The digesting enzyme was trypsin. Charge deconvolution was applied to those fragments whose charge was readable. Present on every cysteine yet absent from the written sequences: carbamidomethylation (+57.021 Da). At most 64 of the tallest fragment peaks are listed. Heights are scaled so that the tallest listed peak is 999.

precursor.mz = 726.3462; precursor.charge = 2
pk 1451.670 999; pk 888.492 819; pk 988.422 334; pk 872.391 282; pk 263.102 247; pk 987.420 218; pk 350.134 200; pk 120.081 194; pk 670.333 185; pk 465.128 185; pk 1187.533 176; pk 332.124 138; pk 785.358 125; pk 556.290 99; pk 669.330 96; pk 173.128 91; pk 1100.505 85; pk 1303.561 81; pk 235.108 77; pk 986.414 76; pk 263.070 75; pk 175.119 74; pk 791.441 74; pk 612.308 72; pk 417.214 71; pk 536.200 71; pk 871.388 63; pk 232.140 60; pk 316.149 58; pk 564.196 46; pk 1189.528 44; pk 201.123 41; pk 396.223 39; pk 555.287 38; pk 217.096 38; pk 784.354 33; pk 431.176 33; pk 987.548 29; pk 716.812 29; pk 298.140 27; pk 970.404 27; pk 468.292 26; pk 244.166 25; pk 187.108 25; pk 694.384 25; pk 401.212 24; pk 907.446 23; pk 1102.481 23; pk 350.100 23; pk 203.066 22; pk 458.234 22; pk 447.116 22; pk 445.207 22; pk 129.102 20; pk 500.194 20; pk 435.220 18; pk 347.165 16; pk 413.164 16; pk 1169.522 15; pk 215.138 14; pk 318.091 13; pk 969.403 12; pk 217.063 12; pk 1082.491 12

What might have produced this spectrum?
M[Oxidation]DSDVPPPEPVPR
Certainty: confident
Alternative assignments: none in contention

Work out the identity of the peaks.
y_1 (175.12) | b_2 (263.07) | DSD internal (318.09) | b_3 (350.10) | y_7 2+ (396.22) | b_4-H2O (447.12) | b_4 (465.13) | y_4 (468.29) | b_5-CH4SO (500.19) | a_5 (536.20) | b_5 (564.20) | y_6 (694.38) | y_7 (791.44) | y_8 (888.49)